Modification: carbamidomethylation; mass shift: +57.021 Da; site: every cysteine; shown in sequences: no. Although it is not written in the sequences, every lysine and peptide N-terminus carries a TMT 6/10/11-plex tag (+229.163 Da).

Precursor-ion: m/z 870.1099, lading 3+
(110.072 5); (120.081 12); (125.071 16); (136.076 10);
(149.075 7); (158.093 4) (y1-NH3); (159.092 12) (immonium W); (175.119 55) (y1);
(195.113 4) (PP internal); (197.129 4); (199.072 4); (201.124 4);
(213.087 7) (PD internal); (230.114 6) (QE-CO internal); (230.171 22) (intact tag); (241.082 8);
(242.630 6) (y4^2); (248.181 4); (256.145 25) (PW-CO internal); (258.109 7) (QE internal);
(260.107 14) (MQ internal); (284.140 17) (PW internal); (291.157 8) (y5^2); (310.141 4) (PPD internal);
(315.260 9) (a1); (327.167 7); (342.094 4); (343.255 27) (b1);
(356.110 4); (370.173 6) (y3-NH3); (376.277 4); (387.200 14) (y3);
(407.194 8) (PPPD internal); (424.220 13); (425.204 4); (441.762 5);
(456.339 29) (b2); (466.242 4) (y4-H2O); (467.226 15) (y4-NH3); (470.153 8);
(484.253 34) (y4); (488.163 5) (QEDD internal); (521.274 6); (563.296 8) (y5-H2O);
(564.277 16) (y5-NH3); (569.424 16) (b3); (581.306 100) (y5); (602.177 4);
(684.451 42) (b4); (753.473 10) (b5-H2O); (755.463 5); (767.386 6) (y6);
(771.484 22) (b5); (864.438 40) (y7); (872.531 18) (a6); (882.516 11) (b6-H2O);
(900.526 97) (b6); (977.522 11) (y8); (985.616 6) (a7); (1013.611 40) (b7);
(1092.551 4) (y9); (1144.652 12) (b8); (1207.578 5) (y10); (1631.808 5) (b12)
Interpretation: IIIDSEIMQEDDLPWPPPDR (almost certain)
Modified residues: only the fixed ones; Monoisotopic mass: 2607.3093 Da; Error: -0.6 ppm; Matched intensity: 85%; Neutral mass: 2607.308 Da; Order not fixed by the main ion series: Q9-E10, P18-D19

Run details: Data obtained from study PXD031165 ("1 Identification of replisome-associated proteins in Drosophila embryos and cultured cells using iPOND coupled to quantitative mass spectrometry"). Sample organism: Drosophila melanogaster. EdU pulse (about 10 min) or thymidine chase (30 min), formaldehyde fixation, click biotinylation, streptavidin capture; trypsin digestion, TMT10plex labelling, MudPIT LC-MS/MS on Exploris 480 (embryos) or Q Exactive HF (S2 cells), Proteome Discoverer search results. Recorded for this sample: extract: iPOND streptavidin pull-down of EdU-labelled nascent chromatin; multiplexed conditions: EdU pulse and thymidine chase replicates. The enzyme used for digestion was trypsin. Frag. method: HCD.